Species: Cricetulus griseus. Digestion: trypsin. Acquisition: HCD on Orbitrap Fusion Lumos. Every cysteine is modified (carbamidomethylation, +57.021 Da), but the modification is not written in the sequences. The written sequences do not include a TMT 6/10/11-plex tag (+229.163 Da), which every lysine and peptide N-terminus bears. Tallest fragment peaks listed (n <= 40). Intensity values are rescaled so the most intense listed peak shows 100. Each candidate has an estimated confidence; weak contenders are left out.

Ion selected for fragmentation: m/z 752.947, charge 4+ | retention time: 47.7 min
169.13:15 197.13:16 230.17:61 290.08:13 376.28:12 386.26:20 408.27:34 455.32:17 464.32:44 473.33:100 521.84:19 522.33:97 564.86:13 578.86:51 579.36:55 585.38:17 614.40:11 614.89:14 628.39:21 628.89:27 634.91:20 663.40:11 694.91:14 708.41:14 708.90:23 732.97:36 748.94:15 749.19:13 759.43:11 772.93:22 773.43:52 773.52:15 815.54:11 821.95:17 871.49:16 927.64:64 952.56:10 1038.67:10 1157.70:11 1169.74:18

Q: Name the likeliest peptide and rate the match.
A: VKELNNVCEPVVNQPKPK
Probability: 0.99

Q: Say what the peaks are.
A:
169.13 int. PV-CO
197.13 int. PV
230.17 cleaved tag
290.08 int. CE
376.28 y1
408.27 b3++
455.32 y2-H2O
464.32 y4++
473.33 y2
521.84 b5++
578.86 b6++
579.36 b6++ isotope
585.38 y6++
628.39 b7++
628.89 b7++ isotope
634.91 y7++
708.41 b8++
708.90 b8++ isotope
732.97 y9++
772.93 b9++
815.54 b3
927.64 y4
1038.67 y5-NH3
1169.74 y6